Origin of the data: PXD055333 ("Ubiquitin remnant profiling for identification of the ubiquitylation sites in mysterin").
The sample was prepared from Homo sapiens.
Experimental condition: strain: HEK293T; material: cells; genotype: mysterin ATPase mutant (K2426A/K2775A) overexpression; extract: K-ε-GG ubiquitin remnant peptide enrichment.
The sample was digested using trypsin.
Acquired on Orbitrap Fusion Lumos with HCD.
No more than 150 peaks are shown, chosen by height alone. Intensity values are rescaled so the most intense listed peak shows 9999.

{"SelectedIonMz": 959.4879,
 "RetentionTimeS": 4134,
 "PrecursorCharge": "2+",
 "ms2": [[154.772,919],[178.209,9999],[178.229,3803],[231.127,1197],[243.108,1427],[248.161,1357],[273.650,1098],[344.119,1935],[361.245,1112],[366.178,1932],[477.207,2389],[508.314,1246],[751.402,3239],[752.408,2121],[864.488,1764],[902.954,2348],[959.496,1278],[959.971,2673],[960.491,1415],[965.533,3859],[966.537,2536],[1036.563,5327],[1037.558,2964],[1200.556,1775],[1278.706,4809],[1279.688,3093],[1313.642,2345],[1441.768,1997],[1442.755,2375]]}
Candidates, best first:
- FSNQYK[+114.0429]ATIGADFLTK: near certain
PTMs: a diglycine remnant of ubiquitin on K6; Formula: C87H132N22O27; Theoretical neutral mass: 1916.9632 Da; Mass error: -1.0 ppm; Matched intensity: 50%; Cleavages seen: 9 of 15; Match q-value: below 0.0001; From protein: Ras-related protein Rab-7a (RAB7A, P51149); Observed mass: 1916.961 Da; Order not fixed by the main ion series: F1-Q4, G10-D12, T15-K16
Explained peaks:
248.161	y2
361.245	y3
508.314	y4
751.402	y7
864.488	y8
965.533	y9
1036.563	y10
1278.706	y11
1441.768	y12
477.207	b4
959.496	precursor²⁺
243.108	int. NQ
752.408	y7 iso1
966.537	y9 iso1
1037.558	y10 iso1